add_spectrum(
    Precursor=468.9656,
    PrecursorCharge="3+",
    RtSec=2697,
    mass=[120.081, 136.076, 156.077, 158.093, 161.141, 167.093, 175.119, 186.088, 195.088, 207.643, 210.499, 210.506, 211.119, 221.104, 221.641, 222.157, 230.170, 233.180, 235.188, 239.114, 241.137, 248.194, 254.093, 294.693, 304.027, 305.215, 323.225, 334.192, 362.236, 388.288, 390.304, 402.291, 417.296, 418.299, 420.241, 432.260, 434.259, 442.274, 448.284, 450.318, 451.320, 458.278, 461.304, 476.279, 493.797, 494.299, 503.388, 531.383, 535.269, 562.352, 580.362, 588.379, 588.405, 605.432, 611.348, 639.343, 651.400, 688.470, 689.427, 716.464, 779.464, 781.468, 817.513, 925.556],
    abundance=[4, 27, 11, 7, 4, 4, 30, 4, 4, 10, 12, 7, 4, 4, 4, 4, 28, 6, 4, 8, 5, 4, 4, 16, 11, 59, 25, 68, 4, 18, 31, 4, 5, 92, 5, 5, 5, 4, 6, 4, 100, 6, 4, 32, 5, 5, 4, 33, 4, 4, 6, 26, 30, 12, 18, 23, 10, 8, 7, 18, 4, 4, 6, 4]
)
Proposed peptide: (tmtpro)-LLGQTHK(tmtpro) (confidence 0.99)
Modified residues: a TMTpro tag on the N-terminus and a TMTpro tag on K7 | Calculated monoisotopic mass: 1403.8746 Da | Mass error: +0.3 ppm | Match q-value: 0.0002 | Protein match: Glucose-6-phosphatase catalytic subunit 1 (G6pc1, P43428) | Protein's organism: Rattus norvegicus | Residues the ladder does not order: none
Fragment ions: 451.320 [y1+]; 588.379 [y2+]; 294.693 [y2++]; 689.427 [y3+]; 494.299 [y6++]; 418.299 [b1+]; 531.383 [b2+]; 588.405 [b3+]; 716.464 [b4+]; 817.513 [b5+]; 390.304 [a1+]; 503.388 [a2+]; 688.470 [a4+]; 305.215 [intact tag]

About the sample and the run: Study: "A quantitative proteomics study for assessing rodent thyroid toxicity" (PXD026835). The origin of the sample is Rattus norvegicus. Conditions of this sample: strain: Wistar (RjHan:WI), male; material: liver; fraction: 1. Digest: trypsin. MS2 spectra: HCD, acquired on Q Exactive HF.